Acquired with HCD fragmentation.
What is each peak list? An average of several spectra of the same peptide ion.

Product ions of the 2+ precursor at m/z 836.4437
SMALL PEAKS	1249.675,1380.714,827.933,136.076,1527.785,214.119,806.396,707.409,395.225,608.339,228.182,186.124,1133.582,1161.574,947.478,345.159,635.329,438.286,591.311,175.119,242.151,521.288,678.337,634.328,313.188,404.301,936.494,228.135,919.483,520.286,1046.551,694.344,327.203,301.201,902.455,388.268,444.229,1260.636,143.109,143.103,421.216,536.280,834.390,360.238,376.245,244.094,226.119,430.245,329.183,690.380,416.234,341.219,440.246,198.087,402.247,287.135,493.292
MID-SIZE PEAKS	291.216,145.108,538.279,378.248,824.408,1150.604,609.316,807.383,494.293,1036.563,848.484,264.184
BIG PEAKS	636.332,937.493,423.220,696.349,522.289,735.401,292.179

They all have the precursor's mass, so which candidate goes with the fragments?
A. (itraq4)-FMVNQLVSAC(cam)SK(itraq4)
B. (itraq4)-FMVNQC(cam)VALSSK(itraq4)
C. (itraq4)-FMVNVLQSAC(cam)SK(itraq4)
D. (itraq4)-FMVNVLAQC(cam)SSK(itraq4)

(itraq4)-FMVNVLQSAC(cam)SK(itraq4), option C. Number of matched b and y ions: 13 for A, 10 for B, 17 for C and 15 for D.

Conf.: 0.99
Fragment assignments: 145.108 [cleaved tag]; 186.124 [int(VN-CO)]; 214.119 [int(VN)]; 242.151 [int(LQ)]; 264.184 [a1]; 287.135 [int(QSA)]; 291.216 [y1]; 292.179 [b1]; 313.188 [int(VNV)]; 327.203 [int(NVL)]; 329.183 [int(LQS)]; 341.219 [int(VLQ)]; 345.159 [int(MVN)]; 360.238 [y2-H2O]; 378.248 [y2]; 395.225 [a2]; 423.220 [b2]; 444.229 [int(MVNV)]; 494.293 [a3]; 522.289 [b3]; 538.279 [y3]; 591.311 [y4-H2O]; 608.339 [a4]; 609.316 [y4]; 636.332 [b4]; 678.337 [y5-H2O]; 696.349 [y5]; 707.409 [a5]; 735.401 [b5]; 806.396 [y6-H2O]; 807.383 [y6-NH3]; 824.408 [y6]; 827.933 [precursor-NH3^2]; 848.484 [b6]; 919.483 [y7-H2O]; 937.493 [y7]; 1036.563 [y8]; 1046.551 [b8-NH3]; 1133.582 [y9-NH3]; 1150.604 [y9]; 1249.675 [y10]; 1380.714 [y11]